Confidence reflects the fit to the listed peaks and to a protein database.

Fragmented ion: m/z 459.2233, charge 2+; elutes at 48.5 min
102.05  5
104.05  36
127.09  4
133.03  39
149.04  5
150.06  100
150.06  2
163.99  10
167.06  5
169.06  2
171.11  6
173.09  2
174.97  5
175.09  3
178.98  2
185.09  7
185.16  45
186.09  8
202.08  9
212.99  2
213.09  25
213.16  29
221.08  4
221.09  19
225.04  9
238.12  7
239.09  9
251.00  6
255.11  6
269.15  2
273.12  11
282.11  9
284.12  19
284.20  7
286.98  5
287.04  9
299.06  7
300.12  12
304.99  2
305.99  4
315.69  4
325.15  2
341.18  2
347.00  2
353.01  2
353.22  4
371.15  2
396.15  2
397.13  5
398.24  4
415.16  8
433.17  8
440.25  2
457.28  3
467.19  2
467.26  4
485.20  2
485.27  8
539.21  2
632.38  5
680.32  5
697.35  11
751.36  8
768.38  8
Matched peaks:
- 150.06: y_1 +M
- 221.09: y_2 +A
- 433.17: y_4 +PD
- 213.16: b_2 +LV
- 284.20: b_3 +A
- 398.24: b_4 +N
- 485.27: b_5 +S
- 697.35: b_7 +PD
- 768.38: b_8 +A
- 415.16: y_4-H2O
- 467.26: b_5-H2O
- 680.32: b_7-NH3
- 751.36: b_8-NH3
- 185.16: a_2
- 457.28: a_5
- 171.11: int VA
- 185.09: int SP
- 186.09: int AN
- 202.08: int NS
- 213.09: int PD
- 255.11: int ANS-H2O
- 273.12: int ANS
- 282.11: int SPD-H2O
- 284.12: int PDA
- 300.12: int SPD
- 371.15: int SPDA
- 104.05: immonium M
Match: LVANSPDAM (99%)
PTMs: none
Elemental formula: C38H64N10O14S
Calculated monoisotopic mass: 916.4324 Da
Bonds covered: 6 of 8
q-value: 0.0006
Protein match: L-lactate dehydrogenase (Bma-ldh-1, A0A0I9N7Y1)
Location: 142-150
Taxon: Brugia malayi
Measured neutral mass: 916.432 Da
Cleavage: one end was not made by the enzyme
Order not shown by the fragments: L1-V2, P6-D7

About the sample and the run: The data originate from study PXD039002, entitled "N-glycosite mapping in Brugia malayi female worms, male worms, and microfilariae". Sample origin: Brugia malayi. The sample: material: whole worms; time: adult female; treatment: PNGase F deglycosylation in 18O water; extract: total tryptic peptides (no enrichment). Peptides were produced with trypsin as the protease. Fragmentation was carried out by HCD, with Q Exactive as the instrument.